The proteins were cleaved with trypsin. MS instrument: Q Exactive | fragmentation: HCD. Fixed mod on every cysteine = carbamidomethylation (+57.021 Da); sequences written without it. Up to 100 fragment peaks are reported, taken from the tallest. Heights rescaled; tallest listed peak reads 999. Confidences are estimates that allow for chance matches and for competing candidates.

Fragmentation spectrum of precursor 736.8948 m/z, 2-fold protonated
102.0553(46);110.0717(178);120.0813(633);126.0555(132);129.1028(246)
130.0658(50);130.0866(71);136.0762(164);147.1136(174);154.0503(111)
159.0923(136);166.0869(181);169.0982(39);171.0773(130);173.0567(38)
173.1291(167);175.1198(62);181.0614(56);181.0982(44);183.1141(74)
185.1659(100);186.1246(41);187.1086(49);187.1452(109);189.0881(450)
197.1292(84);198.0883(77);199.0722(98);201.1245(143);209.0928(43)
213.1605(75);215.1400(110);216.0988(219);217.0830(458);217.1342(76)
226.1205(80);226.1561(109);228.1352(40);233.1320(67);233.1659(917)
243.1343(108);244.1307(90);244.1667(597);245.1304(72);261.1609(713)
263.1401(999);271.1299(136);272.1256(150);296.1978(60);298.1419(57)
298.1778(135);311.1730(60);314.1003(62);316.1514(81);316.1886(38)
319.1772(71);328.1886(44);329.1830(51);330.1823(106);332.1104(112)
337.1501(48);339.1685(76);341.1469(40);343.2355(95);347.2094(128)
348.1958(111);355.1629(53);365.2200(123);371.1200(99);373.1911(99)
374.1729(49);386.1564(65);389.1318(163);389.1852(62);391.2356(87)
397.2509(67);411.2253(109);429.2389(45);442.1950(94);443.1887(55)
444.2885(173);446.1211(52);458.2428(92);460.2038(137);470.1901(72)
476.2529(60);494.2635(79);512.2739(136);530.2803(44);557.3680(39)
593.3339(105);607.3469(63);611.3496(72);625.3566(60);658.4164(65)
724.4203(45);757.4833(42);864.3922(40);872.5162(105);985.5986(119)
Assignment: SEDGVLDVTLTVPK
Confidence in the match: 0.99
Modified residues: none
Chemical formula: C64H109N15O24
Intensity explained: 30%
Bond coverage: 12 of 13
Precursor neutral mass: 1471.775 Da
Fragment annotation:
* 244.17 = y2
* 217.08 = b2
* 189.09 = a2
* 129.10 = y1-H2O
* 147.11 = y1
* 444.29 = y4
* 389.13 = b4
* 272.13 = int DGV
* 298.18 = int TVP
* 985.60 = y9
* 332.11 = b3
* 226.16 = y2-H2O
* 872.52 = y8
* 371.12 = b4-H2O
* 199.07 = b2-H2O
* 343.24 = y3
* 316.15 = int DVT
* 470.19 = b5-H2O
* 130.09 = y1-NH3
* 658.42 = y6
* 314.10 = b3-H2O
* 298.14 = int DVT-H2O
* 102.06 = immonium E
* 429.24 = int LDVT
* 328.19 = int VLD
* 757.48 = y7
* 557.37 = y5
* 316.19 = int TLT